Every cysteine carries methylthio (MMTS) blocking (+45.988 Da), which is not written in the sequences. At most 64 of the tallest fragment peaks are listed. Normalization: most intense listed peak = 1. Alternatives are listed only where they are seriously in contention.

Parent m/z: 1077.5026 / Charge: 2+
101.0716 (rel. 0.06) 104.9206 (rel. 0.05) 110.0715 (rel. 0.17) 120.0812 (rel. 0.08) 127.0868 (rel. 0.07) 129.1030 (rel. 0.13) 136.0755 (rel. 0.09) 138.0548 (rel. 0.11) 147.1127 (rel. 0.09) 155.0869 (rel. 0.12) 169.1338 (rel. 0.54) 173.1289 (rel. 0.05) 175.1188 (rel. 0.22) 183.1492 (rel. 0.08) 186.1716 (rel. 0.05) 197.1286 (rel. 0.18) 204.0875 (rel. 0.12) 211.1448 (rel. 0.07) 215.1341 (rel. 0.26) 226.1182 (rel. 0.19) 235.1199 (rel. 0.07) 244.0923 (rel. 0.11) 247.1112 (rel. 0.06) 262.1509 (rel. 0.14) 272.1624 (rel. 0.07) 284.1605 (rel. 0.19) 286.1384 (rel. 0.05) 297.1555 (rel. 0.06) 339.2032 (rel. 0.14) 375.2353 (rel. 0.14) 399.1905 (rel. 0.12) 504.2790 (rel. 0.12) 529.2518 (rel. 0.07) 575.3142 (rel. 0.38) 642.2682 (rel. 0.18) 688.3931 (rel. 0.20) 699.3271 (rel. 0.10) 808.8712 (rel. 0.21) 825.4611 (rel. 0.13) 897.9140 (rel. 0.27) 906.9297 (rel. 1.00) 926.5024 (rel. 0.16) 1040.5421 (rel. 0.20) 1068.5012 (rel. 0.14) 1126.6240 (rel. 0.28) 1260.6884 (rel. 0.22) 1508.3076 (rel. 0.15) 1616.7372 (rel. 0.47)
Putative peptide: (pyro)-QMVPVSDQDMNTHLAEISR
P(correct): 99%
Other candidates: none close
Modified residues: cyclisation to pyroglutamate on the N-terminus; Elemental formula: C89H144N26O32S2; Calculated mass: 2152.9881 Da; Mass error: +1.2 ppm; Backbone bonds with an ion: 11 of 18; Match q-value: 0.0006; Species: Gallus gallus; Observed mass: 2152.991 Da
Fragment assignments:
m/z 101.07: imm Q
m/z 110.07: imm H
m/z 169.13: internal VP-CO
m/z 175.12: y1
m/z 197.13: internal VP
m/z 244.09: internal DQ
m/z 262.15: y2
m/z 284.16: internal PVS
m/z 375.24: y3
m/z 399.19: internal PVSD
m/z 504.28: y4
m/z 575.31: y5
m/z 642.27: internal PVSDQD
m/z 688.39: y6
m/z 699.33: y12-NH3++
m/z 808.87: y14++
m/z 825.46: y7
m/z 897.91: y16-H2O++
m/z 906.93: y16++
m/z 926.50: y8
m/z 1040.54: y9
m/z 1068.50: precursor-H2O++
m/z 1616.74: y14

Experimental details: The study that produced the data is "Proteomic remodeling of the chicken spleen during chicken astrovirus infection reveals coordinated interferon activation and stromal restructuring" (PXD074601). The sample material stems from Gallus gallus. Conditions of this sample: strain: specific-pathogen-free White Leghorn; material: spleen; time: 4 days post-infection. Proteins were proteolysed with trypsin. The experiment used Q Exactive as its mass spectrometer.